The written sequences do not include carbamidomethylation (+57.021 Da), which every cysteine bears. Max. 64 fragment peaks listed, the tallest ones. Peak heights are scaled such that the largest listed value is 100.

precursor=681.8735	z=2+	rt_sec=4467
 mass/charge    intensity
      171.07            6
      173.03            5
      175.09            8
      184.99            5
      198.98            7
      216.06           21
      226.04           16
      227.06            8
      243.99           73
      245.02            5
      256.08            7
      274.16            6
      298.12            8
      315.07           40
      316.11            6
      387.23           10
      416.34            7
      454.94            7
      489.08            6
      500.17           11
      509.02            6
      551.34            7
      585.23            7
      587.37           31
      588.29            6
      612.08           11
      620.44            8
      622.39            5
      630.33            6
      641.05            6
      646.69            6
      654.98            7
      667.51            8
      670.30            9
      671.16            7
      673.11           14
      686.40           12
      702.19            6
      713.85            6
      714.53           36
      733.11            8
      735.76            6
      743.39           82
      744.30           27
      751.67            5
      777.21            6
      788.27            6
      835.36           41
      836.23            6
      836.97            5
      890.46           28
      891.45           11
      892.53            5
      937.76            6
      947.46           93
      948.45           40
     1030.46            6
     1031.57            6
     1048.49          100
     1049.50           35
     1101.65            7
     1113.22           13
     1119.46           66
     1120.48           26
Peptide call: NEATGFGVSIIVR
Match probability: 99%
Modified residues: none | Formula: C60H99N17O19 | Share of listed intensity explained: 71% | Bond coverage: 11 of 12 | Source protein: Glutamate dehydrogenase (gluD, D6GU59) | Position in protein: 188-200 | Protein's organism: Filifactor alocis | Observed mass: 1361.732 Da
Matched peaks:
175.09: y1
274.16: y2
387.23: y3
500.17: y4
587.37: y5
686.40: y6
743.39: y7
890.46: y8
947.46: y9
1048.49: y10
1119.46: y11
243.99: b2
315.07: b3
256.08: y2-H2O
1030.46: y10-H2O
1101.65: y11-H2O
226.04: b2-H2O
298.12: b3-NH3
216.06: a2
673.11: parent-H2O 2+
588.29: y5 isotope
744.30: y7 isotope
891.45: y8 isotope
948.45: y9 isotope
1049.50: y10 isotope
1120.48: y11 isotope

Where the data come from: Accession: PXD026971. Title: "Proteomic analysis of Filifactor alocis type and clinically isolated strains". The sample under study is from Filifactor alocis. The sample: material: cells; medium: fastidious anaerobe agar; time: 3 days; extract: tryptic digest (PreOmics iST). The proteins underwent trypsin digestion. Acquisition: HCD on Orbitrap Fusion. Fragments were measured at unit resolution, so match them within 0.5 m/z.